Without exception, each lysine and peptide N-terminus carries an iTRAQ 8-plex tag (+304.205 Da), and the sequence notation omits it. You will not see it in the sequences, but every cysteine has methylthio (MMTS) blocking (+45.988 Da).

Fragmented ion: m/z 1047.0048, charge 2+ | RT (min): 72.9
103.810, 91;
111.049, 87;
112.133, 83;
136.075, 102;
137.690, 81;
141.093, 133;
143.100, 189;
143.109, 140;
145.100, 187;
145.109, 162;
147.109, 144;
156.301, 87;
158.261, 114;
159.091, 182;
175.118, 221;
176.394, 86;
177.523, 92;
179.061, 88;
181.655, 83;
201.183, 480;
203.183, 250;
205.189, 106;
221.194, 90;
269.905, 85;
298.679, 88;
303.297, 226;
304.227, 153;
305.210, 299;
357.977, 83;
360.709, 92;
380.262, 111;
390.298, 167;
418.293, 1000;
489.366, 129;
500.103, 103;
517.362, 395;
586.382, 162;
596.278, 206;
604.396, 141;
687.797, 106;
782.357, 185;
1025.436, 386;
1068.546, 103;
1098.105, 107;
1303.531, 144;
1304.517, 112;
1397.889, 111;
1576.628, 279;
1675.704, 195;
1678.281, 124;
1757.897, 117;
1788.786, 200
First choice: LVSWYDNEWGYSNR, probability 99%
Precursor mass error: -0.3 ppm
Intensity explained: 48%
Cleavages seen: 8 of 13
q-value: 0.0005
Order not shown by the fragments: Y5-D6, N7-E8, G10-N13
Labelled peaks:
136.075,imm(Y)
159.091,imm(W)
175.118,y1
305.210,tag ion
390.298,a1
418.293,b1
489.366,a2
517.362,b2
586.382,b3-H2O
596.278,y5
604.396,b3
782.357,y6
1025.436,y8
1068.546,b6
1303.531,y10
1576.628,y12
1675.704,y13

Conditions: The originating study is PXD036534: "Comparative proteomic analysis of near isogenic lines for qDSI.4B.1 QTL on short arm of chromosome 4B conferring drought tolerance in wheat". This one is from Triticum aestivum. Sample conditions: strain: near-isogenic line pair qDSI.4B.1-8; material: flag leaf; time: 7 days after anthesis; fraction: 8. The peptides come from proteins digested with trypsin. MS instrument: Q Exactive HF.